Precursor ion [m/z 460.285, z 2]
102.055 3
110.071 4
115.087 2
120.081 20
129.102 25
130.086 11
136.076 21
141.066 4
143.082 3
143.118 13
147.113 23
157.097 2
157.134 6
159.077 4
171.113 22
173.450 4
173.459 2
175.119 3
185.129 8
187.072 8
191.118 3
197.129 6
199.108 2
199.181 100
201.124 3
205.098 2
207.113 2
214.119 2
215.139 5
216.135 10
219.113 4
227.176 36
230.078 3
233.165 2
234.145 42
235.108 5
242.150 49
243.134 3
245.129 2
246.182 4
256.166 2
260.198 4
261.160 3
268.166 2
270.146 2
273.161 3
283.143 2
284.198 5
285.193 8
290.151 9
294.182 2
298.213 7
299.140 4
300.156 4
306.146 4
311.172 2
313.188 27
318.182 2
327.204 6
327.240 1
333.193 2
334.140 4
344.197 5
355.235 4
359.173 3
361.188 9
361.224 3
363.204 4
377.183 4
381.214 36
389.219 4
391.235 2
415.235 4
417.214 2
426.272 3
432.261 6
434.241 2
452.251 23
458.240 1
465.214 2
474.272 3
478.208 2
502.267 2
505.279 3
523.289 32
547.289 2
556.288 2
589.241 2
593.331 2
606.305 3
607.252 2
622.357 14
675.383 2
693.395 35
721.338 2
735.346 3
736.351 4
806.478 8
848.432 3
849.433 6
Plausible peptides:
#1 ILAVAAFSK (99%)
Mods: none
Elemental formula: C44H74N10O11
Calculated monoisotopic mass: 918.5539 Da
Share of listed intensity explained: 74%
Bonds covered: 8 of 8
Protein: Penicillin-binding protein, transpeptidase domain protein (ftsI, D5RCE1)
Protein positions: 337-345
Taxon: Fusobacterium nucleatum
Neutral mass: 918.555 Da
Residues whose order the peaks leave open: none
What each peak is: [(199.181, "a2"), (242.150, "int. AVA"), (234.145, "y2"), (381.214, "y3"), (227.176, "b2"), (693.395, "y7"), (523.289, "y5"), (313.188, "int. AVAA"), (129.102, "y1-H2O"), (147.113, "y1"), (452.251, "y4"), (171.113, "int. AV"), (120.081, "immonium F"), (622.357, "y6"), (143.118, "int. AV-CO"), (130.086, "y1-NH3"), (216.135, "y2-H2O"), (290.151, "int. AAF"), (806.478, "y8"), (185.129, "int. LA"), (298.213, "b3"), (157.134, "int. LA-CO"), (284.198, "int. LAV"), (235.108, "int. FS"), (355.235, "int. LAVA"), (219.113, "int. AF"), (389.219, "int. VAAF"), (363.204, "y3-H2O"), (306.146, "int. AFS"), (377.183, "int. AAFS"), (505.279, "y5-H2O"), (191.118, "int. AF-CO"), (143.082, "int. AA"), (207.113, "int. FS-CO"), (675.383, "y7-H2O"), (434.241, "y4-H2O"), (115.087, "int. AA-CO")]

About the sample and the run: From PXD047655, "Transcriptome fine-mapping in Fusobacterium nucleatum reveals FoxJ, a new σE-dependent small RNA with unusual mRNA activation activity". Sample species: Fusobacterium nucleatum subsp. nucleatum ATCC 23726. Sample details: strain: ATCC 23726; material: cells; genome: NZ_CP028109.1. The digest was prepared with trypsin. Instrument and fragmentation method: Orbitrap Fusion, HCD.